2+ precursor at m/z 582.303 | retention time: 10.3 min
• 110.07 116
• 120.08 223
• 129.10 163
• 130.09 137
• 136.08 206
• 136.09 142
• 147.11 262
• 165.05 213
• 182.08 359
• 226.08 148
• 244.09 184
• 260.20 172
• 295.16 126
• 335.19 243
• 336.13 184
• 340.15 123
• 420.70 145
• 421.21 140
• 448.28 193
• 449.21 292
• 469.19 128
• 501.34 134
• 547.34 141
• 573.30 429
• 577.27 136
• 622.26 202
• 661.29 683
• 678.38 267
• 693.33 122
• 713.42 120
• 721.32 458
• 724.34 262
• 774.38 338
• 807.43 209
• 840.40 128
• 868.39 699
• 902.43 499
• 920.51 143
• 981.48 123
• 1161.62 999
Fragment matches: y(1) +K at 147.11; y(3) +ST at 335.19; y(4) +L at 448.28; y(5) +V at 547.34; y(6) +M at 678.38; y(7) +E at 807.43; y(8) +L at 920.51; b(2) +QD at 244.09; y(1)-H2O at 129.10; y(1)-NH3 at 130.09; b(2)-H2O at 226.08; b(3)-NH3 at 340.15; b(4)-NH3 at 469.19; prec-H2O 2+ at 573.30
Best match: QDLEMVLSTK [99%]
PTMs: none
Calculated mass: 1162.5904 Da
Bond coverage: 7 of 9
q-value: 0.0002
Neutral mass: 1162.591 Da

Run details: Protein cleavage by trypsin. Note that the instrument was Orbitrap Fusion Lumos.